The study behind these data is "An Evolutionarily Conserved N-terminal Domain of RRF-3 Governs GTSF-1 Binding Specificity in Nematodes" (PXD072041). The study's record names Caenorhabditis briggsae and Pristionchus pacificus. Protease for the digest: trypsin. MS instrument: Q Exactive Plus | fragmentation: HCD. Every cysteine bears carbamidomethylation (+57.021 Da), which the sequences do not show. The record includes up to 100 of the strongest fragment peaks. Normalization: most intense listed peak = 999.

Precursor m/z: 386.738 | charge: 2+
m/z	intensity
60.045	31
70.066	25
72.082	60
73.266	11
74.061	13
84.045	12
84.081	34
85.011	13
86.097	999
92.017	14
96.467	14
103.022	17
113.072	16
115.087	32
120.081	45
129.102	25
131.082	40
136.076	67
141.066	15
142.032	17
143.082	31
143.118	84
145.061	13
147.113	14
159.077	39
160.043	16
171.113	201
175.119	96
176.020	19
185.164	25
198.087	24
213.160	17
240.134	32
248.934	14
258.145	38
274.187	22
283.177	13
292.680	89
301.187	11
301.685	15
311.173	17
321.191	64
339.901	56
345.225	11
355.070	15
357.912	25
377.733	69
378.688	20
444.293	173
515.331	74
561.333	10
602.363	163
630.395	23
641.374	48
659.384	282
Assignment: LGSAGLVR (very strong, 99%)
Modified residues: none | Chemical formula: C33H61N11O10 | Share of listed intensity explained: 80%
What each peak is:
- y1, 175.12
- y2, 274.19
- y4, 444.29
- y5, 515.33
- y6, 602.36
- y6^2, 301.69
- y7, 659.38
- b2, 171.11
- b3, 258.15
- y6-18^2, 292.68
- y7-18, 641.37
- y7-18^2, 321.19
- b3-18, 240.13
- b4-18, 311.17
- a2, 143.12
- p-18^2, 377.73
- SA-28 internal, 131.08
- SA-18 internal, 141.07
- GS internal, 145.06
- SA internal, 159.08
- LV-28 internal, 185.16
- LV internal, 213.16
- immonium S, 60.05
- immonium V, 72.08
- immonium L/I, 86.10